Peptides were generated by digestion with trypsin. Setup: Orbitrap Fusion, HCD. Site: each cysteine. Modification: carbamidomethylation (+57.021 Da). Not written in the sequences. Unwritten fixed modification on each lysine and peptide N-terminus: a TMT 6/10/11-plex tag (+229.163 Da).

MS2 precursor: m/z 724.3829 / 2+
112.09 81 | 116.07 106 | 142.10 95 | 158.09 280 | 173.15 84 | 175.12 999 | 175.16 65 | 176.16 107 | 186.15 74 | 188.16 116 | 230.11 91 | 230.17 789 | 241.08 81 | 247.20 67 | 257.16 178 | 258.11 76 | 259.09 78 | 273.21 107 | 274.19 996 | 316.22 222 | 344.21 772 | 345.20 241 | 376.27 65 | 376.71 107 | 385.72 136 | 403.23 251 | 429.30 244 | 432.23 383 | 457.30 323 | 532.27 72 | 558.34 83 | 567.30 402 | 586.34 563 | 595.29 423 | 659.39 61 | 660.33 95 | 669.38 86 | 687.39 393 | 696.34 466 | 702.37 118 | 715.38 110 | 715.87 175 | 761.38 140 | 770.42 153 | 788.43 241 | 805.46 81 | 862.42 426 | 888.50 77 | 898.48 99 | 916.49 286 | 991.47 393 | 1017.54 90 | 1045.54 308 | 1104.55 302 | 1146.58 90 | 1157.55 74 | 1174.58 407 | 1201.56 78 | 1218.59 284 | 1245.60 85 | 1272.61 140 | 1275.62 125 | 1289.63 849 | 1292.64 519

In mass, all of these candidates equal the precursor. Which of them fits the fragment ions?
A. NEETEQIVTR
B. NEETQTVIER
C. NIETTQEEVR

Selected: C, NIETTQEEVR.

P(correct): 99%
Peaks accounted for: 175.12 [y1] | 274.19 [y2] | 230.17 [whole tag] | 344.21 [b1] | 586.34 [b3] | 862.42 [y7] | 1174.58 [b8] | 687.39 [b4] | 991.47 [y8] | 457.30 [b2] | 1045.54 [b7] | 1104.55 [y9] | 916.49 [b6] | 158.09 [y1-NH3] | 403.23 [y3] | 429.30 [a2] | 788.43 [b5] | 316.22 [a1] | 257.16 [y2-NH3] | 715.87 [precursor-NH3(2+)] | 770.42 [b5-H2O] | 761.38 [y6] | 715.38 [precursor-H2O(2+)] | 898.48 [b6-H2O] | 660.33 [y5] | 230.11 [TQ internal] | 1146.58 [a8] | 1017.54 [a7] | 669.38 [b4-H2O] | 558.34 [a3] | 112.09 [immonium R-NH3] | 241.08 [EE-H2O internal] | 259.09 [EE internal] | 888.50 [a6] | 258.11 [QE internal] | 1157.55 [b8-NH3] | 532.27 [y4] | 659.39 [a4]